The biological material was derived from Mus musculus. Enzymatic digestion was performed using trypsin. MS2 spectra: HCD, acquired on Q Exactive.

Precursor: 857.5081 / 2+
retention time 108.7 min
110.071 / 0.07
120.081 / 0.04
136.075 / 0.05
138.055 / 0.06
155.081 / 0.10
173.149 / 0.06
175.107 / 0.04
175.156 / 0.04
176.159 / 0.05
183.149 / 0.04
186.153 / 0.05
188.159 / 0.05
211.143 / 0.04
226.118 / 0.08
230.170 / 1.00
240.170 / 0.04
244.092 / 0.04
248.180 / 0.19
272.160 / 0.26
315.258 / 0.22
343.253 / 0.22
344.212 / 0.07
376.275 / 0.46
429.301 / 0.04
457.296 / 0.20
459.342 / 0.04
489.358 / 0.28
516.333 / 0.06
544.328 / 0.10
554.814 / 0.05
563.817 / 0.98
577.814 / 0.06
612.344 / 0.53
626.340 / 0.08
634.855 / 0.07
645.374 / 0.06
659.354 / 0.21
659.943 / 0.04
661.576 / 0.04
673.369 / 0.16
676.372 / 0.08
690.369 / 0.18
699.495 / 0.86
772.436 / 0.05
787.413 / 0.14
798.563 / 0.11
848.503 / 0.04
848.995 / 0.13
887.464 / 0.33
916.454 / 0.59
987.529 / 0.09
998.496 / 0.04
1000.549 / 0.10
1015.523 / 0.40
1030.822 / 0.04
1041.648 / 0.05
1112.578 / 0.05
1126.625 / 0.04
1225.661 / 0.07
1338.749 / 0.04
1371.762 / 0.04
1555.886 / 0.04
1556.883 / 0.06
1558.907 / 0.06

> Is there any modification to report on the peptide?
Yes. Present: a TMT 6/10/11-plex tag on the N-terminus and a TMT 6/10/11-plex tag on K11.

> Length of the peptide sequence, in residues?
Number of residues: 11.

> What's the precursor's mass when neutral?
The value is 1713.002 Da, the product of (m/z − 1.00728) and 2.

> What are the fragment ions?
376.275 (y1 +K(tmt)), 489.358 (y2 +L), 699.495 (y4 +PI), 798.563 (y5 +V), 1041.648 (y7 +NE), 1371.762 (y10 +NSE), 343.253 (b1 +(tmt)-I), 457.296 (b2 +N), 544.328 (b3 +S), 673.369 (b4 +E), 787.413 (b5 +N), 916.454 (b6 +E), 1015.523 (b7 +V), 1112.578 (b8 +P), 1225.661 (b9 +I), 1338.749 (b10 +L), 998.496 (b7-NH3), 315.258 (a1), 429.301 (a2), 516.333 (a3), 645.374 (a4), 987.529 (a7), 848.503 (precursor-H2O++), 848.995 (precursor-NH3++), 183.149 (int(PI-CO)), 211.143 (int(PI)), 244.092 (int(EN)), 230.170 (intact tag)

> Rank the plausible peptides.
1. (tmt)-INSENEVPILK(tmt)	very high, 99%

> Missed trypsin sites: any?
None were missed.